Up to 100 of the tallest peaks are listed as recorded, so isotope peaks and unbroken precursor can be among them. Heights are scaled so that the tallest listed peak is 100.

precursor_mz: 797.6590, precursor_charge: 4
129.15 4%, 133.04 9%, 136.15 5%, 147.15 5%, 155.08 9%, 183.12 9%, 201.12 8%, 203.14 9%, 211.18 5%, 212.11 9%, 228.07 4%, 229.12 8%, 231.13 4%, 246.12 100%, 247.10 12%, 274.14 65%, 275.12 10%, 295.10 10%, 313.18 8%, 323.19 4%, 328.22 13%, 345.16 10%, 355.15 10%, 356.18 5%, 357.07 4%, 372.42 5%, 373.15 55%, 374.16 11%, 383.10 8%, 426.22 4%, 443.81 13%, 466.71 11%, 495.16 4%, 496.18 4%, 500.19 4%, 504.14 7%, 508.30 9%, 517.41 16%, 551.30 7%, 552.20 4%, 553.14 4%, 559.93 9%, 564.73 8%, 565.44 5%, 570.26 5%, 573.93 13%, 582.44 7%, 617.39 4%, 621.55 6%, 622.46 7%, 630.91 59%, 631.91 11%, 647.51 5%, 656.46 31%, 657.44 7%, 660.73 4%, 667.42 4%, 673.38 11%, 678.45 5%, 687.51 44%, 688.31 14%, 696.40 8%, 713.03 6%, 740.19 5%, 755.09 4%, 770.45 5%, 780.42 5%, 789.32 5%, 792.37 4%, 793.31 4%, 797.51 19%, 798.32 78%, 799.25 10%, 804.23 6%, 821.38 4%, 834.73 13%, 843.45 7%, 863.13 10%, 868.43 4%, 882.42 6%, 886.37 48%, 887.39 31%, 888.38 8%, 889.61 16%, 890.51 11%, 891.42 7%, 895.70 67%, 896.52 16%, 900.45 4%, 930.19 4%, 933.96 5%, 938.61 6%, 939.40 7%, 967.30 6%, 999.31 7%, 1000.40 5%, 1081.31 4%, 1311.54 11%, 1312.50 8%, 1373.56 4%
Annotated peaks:
  246.12 a2
  895.70 y23^3+
  274.14 b2
  373.15 b3
  886.37 y7
  656.46 y11^2+
  887.39 y7 isotope
  443.81 y7^2+
  374.16 b3 isotope
  1311.54 y11
  673.38 y17^3+
  863.13 y22^3+
  355.15 b3-H2O
  345.16 a3
  212.11 y3^2+
  133.04 a1
  1312.50 y11 isotope
  551.30 y4
  504.14 b4
  882.42 b15^2+
  789.32 y6
  147.15 y1
  136.15 Imm-Y
Leading candidate: C[+57.0215]IVMPPQWGTHQTINLPNTLPTHQYLK
Probability: 0.99
Chemical formula: C144H223N39O39S2
Precursor error: -1.2 ppm
From protein: Pre-mRNA-processing-splicing factor 8 (Prp8, A1Z8U0)
Position in protein: 2204-2230
Protein's organism: Drosophila melanogaster
Neutral mass: 3186.607 Da

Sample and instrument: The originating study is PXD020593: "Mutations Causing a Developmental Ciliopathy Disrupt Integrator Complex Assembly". The study's record names Drosophila melanogaster and Homo sapiens. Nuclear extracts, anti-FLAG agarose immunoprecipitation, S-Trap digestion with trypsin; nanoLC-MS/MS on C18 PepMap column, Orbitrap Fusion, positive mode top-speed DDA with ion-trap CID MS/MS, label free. Cleaved with trypsin. Source instrument: Orbitrap Fusion. MS2 resolution: low (0.5 m/z tolerance).